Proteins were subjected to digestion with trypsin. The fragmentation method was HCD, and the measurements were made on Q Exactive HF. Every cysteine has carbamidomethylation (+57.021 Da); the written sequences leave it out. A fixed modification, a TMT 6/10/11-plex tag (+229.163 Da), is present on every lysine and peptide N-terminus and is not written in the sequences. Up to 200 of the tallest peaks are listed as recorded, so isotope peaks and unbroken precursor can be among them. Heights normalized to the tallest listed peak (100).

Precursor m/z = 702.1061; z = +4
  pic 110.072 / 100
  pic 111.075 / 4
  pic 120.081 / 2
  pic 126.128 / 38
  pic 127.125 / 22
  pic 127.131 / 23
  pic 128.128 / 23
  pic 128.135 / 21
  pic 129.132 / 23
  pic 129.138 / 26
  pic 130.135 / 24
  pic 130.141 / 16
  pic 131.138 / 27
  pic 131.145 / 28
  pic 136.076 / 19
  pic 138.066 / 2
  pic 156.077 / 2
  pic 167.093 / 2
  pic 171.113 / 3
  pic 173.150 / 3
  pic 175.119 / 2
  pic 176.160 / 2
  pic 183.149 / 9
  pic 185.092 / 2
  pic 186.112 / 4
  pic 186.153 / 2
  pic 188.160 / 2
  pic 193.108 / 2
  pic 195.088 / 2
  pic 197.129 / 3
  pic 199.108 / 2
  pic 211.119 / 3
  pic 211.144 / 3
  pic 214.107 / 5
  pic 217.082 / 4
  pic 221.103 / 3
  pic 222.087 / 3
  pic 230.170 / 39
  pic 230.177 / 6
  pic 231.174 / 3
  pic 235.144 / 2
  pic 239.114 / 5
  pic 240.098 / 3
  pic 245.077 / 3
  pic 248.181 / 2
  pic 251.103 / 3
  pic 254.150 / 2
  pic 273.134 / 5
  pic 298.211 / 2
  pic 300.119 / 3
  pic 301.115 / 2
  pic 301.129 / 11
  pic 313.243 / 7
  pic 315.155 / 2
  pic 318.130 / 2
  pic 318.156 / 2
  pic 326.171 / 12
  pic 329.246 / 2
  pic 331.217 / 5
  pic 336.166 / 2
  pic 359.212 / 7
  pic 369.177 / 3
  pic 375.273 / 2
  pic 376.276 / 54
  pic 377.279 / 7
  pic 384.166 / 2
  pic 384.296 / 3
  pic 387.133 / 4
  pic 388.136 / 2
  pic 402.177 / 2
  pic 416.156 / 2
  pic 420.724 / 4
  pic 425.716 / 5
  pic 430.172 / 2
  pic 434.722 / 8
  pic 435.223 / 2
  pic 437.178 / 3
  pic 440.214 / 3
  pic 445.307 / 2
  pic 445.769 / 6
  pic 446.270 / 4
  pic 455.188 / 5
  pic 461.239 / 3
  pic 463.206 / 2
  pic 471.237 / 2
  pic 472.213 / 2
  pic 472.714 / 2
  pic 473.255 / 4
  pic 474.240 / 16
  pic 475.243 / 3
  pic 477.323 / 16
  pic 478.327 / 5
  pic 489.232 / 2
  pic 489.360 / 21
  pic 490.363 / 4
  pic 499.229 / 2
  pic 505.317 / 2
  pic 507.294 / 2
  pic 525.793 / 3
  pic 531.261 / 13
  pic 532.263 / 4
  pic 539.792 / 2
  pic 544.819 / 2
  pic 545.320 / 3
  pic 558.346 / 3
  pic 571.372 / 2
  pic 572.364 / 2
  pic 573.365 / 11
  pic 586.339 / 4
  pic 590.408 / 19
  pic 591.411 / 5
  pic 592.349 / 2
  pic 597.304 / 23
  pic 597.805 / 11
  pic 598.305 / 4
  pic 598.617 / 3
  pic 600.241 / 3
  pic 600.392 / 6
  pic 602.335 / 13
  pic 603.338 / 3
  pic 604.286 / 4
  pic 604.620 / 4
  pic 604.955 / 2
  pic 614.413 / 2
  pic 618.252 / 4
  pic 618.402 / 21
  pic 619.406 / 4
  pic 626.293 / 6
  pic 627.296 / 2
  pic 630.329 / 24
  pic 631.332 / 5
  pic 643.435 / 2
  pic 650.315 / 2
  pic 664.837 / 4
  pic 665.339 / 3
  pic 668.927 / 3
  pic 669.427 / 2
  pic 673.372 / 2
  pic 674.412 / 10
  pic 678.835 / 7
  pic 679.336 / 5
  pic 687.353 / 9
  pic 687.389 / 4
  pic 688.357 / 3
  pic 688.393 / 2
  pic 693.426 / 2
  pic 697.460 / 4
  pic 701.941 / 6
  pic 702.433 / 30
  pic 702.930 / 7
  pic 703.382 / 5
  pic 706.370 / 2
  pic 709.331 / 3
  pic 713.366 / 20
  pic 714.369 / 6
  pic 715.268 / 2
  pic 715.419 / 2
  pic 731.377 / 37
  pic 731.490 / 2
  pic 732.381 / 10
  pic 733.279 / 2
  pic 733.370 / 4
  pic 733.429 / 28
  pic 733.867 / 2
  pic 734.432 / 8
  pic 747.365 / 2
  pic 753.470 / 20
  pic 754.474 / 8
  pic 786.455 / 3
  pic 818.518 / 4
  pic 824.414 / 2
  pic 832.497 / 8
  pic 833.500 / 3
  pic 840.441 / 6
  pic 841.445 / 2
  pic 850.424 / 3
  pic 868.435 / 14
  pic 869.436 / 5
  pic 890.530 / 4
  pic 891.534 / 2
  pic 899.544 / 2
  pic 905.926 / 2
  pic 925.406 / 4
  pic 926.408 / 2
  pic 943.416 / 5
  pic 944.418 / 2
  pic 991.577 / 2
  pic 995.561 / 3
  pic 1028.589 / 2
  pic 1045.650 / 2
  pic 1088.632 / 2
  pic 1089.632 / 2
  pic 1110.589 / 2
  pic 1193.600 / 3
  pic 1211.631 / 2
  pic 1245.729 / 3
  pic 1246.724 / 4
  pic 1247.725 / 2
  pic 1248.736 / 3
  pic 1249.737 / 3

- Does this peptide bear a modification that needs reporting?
  Yes, the peptide is modified: deamidation on N2.

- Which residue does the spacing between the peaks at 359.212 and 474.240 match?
  The gap is 115.028, which matches asparagine (N) with deamidation, residue mass 115.027.

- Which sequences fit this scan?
  EN[Deamidated]GVTHPIDYHTTDYVDEIK
Confidence in the match: almost certain

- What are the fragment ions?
  * 110.072 = imm H
* 376.276 = y1
* 230.170 = intact tag
* 126.128 = reporter
* 731.377 = b5
* 733.429 = y4
* 131.145 = reporter
* 131.138 = reporter
* 129.138 = reporter
* 630.329 = b4
* 130.135 = reporter
* 128.128 = reporter
* 127.131 = reporter
* 129.132 = reporter
* 597.304 = b9^2+
* 127.125 = reporter
* 128.135 = reporter
* 489.360 = y2
* 618.402 = y3
* 713.366 = b5-H2O
* 136.076 = imm Y
* 474.240 = b2
* 130.141 = reporter
* 868.435 = b6
* 602.335 = a4
* 531.261 = b3
* 326.171 = PID internal
* 597.805 = b9^2+ iso1
* 301.129 = YH internal
* 732.381 = b5 iso1
* 183.149 = PI-CO internal
* 434.722 = b6^2+
* 734.432 = y4 iso1
* 832.497 = y5
* 377.279 = y1 iso1
* 678.835 = b10^2+
* 359.212 = b1
* 840.441 = a6
* 714.369 = b5-H2O iso1
* 626.293 = PIDYH internal
* 600.392 = y3-H2O
* 679.336 = b10^2+ iso1
* 239.114 = TH internal
* 331.217 = a1
* 425.716 = b6-H2O^2+
* 631.332 = b4 iso1
* 703.382 = a5
* 869.436 = b6 iso1
* 455.188 = HTTD internal
* 273.134 = YH-CO internal
* 598.305 = b9^2+ iso2
* 604.620 = b14^3+ iso1
* 490.363 = y2 iso1
* 604.286 = b14^3+
* 111.075 = imm H iso1
* 532.263 = b3 iso1
* 619.406 = y3 iso1
* 217.082 = TD internal
* 995.561 = y6
* 221.103 = TH-H2O internal
* 211.119 = TH-CO internal
* 245.077 = DE internal
* 1193.600 = b9
* 850.424 = b6-H2O
* 603.338 = a4 iso1
* 300.119 = TTD-H2O internal
* 211.144 = PI internal
* 475.243 = b2 iso1
* 231.174 = intact tag iso1
* 833.500 = y5 iso1
* 489.232 = PIDY internal
* 435.223 = b6^2+ iso1
* 318.156 = THP-H2O internal
* 841.445 = a6 iso1
* 747.365 = b11^2+
* 604.955 = b14^3+ iso2
* 416.156 = DYH internal
* 402.177 = YHT internal
* 318.130 = TTD internal
* 715.419 = y4-H2O
* 905.926 = b14^2+
* 627.296 = PIDYH internal iso1
* 336.166 = THP internal
* 384.166 = YHT-H2O internal
* 1110.589 = y7
* 1211.631 = y8
* 539.792 = b8^2+

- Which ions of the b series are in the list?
  b1, b2, b3, b4, b5, b6, b8, b9, b10, b11 and b14.

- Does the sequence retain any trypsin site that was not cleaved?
  No missed sites.

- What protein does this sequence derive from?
  Synaptic vesicle membrane protein VAT-1 homolog (VAT1, Q99536), residues 231 to 250.

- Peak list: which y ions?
  y1, y2, y3, y4, y5, y6, y7 and y8.